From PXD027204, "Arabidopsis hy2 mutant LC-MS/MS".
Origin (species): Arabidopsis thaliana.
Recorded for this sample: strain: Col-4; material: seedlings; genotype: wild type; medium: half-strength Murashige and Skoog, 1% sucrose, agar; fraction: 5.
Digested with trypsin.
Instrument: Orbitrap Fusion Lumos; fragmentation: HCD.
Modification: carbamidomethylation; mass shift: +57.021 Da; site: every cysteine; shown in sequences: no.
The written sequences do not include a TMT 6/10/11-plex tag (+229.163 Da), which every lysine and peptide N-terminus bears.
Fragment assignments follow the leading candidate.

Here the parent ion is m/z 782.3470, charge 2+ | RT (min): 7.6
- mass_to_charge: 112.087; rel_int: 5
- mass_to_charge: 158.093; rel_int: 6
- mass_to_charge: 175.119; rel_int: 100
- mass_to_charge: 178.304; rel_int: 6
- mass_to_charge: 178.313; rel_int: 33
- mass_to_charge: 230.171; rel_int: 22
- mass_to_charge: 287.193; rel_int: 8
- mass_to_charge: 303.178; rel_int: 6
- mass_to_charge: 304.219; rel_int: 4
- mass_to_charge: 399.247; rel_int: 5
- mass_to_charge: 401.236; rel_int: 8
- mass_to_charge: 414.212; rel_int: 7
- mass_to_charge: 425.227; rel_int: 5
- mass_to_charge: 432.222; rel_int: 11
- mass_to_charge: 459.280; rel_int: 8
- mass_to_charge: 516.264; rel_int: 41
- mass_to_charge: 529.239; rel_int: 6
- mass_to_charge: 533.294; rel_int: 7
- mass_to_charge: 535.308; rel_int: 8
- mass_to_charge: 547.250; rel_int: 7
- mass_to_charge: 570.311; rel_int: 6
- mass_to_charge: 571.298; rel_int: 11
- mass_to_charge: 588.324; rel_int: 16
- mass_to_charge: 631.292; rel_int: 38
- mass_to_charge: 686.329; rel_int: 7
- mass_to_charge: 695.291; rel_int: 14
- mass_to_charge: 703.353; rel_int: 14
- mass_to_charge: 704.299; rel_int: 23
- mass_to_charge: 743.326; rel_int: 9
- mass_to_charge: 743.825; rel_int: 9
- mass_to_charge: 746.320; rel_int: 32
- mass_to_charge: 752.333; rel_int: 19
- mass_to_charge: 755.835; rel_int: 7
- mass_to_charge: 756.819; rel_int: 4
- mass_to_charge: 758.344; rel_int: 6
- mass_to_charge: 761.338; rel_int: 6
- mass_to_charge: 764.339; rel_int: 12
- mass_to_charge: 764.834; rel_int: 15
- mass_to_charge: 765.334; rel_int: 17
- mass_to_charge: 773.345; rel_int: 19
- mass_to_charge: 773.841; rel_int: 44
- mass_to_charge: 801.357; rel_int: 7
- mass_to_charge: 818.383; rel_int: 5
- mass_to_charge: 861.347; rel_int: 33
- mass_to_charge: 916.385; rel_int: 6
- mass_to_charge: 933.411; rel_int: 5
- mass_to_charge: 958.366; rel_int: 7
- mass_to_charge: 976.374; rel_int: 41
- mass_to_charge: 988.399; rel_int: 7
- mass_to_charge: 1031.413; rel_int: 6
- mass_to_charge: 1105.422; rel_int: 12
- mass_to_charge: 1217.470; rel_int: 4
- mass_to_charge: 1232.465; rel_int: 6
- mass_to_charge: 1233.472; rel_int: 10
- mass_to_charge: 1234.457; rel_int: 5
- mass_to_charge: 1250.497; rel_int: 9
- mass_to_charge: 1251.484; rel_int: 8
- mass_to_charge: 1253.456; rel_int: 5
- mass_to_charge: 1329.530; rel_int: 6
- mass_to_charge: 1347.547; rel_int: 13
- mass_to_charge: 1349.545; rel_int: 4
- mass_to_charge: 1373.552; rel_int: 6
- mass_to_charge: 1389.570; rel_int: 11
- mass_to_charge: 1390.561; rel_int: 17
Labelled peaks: {"112.087": "R-NH3 immonium", "158.093": "y1-NH3", "175.119": "y1", "230.171": "cleaved tag", "287.193": "b1", "401.236": "b2", "414.212": "internal EQR", "459.280": "y3", "516.264": "b3", "529.239": "internal DEQR", "570.311": "y4-H2O", "571.298": "y4-NH3", "588.324": "y4", "631.292": "b4", "686.329": "y5-NH3", "695.291": "b10++", "703.353": "y5", "746.320": "b5", "773.345": "prec-H2O++", "773.841": "prec-NH3++", "801.357": "y6-NH3", "818.383": "y6", "861.347": "b6", "916.385": "y7-NH3", "933.411": "y7", "958.366": "b7-H2O", "976.374": "b7", "1031.413": "y8-NH3", "1105.422": "b8", "1233.472": "b9", "1389.570": "b10"}
Leading candidate: GNDDDDDEQRR
Estimated confidence: almost certain
Chemical formula: C56[13C]4H95N20[15N]O28
Monoisotopic mass: 1562.6760 Da
Error: +2.2 ppm
Intensity explained: 64%
Precursor neutral mass: 1562.679 Da
Order not fixed by the main ion series: none